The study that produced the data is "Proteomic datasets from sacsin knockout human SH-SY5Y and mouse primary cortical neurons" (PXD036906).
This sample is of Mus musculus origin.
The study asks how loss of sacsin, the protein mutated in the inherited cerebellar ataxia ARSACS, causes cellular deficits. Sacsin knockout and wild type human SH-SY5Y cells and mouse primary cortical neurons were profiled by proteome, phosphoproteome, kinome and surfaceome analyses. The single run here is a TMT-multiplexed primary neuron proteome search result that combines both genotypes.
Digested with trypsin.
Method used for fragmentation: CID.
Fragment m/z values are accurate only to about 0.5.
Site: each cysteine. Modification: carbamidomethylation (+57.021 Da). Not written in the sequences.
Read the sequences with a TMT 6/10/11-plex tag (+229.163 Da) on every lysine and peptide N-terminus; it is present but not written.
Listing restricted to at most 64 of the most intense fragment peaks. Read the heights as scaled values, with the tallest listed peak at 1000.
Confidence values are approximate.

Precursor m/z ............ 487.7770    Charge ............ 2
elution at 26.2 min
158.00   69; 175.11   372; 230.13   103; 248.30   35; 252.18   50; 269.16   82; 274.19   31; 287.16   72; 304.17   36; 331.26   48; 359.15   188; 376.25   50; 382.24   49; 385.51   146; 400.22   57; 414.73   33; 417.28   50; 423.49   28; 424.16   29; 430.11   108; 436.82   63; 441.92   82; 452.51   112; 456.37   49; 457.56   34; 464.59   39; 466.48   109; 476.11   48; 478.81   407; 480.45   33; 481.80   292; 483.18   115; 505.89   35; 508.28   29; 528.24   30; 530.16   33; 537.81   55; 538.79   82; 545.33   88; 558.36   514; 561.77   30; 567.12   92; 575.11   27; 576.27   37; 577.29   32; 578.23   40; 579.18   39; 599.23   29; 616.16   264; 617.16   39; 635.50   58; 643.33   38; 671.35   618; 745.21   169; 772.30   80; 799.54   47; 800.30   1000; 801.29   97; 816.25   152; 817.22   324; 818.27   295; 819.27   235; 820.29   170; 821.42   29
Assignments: 175.11 = y(1), 304.17 = y(2), 417.28 = y(3), 545.33 = y(5), 616.16 = y(6), 359.15 = b(1), 430.11 = b(2), 558.36 = b(4), 671.35 = b(5), 800.30 = b(6), 158.00 = y(1)-NH3, 287.16 = y(2)-NH3, 400.22 = y(3)-NH3, 528.24 = y(5)-NH3, 599.23 = y(6)-NH3, 331.26 = a(1), 478.81 = parent-H2O^2, 617.16 = y(6) 13C, 801.29 = b(6) 13C
Proposed peptides:
1. EAGALER 60%
2. EAGAIER 30%
These differ only by I and L, which have the same mass.
Precursor neutral mass: 973.539 Da